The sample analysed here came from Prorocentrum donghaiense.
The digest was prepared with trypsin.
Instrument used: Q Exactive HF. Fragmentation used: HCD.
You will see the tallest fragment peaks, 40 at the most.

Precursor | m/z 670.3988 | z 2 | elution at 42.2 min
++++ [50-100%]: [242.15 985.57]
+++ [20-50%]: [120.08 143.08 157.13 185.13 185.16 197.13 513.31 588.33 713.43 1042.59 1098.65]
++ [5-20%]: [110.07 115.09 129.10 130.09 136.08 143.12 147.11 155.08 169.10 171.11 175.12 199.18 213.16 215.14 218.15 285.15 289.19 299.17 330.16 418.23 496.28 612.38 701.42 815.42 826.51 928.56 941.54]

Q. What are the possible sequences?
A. AAVIGGGLLGLEAAK (very high)

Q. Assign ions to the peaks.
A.
115.09,a2
129.10,y1-H2O
130.09,y1-NH3
143.08,b2
143.12,internal AV-CO
147.11,y1
171.11,internal AV
185.16,internal VI-CO
213.16,internal VI
218.15,y2
242.15,b3
285.15,internal IGGG
289.19,y3
418.23,y4
588.33,y6
701.42,y7
985.57,y11
1098.65,y12

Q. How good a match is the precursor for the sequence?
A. Calculated m/z 670.4008 implies an error of -3.0 ppm.

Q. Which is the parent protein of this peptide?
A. Pyridine nucleotide-disulfide oxidoreductase domain-containing protein 1 (PCOR1329_LOCUS65259, A0ABN9WCS3, Prorocentrum cordatum), residues 778 to 792 (shared; other genes: 2).

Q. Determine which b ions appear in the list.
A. b2 and b3.

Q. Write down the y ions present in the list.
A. y1, y2, y3, y4, y6, y7, y11 and y12.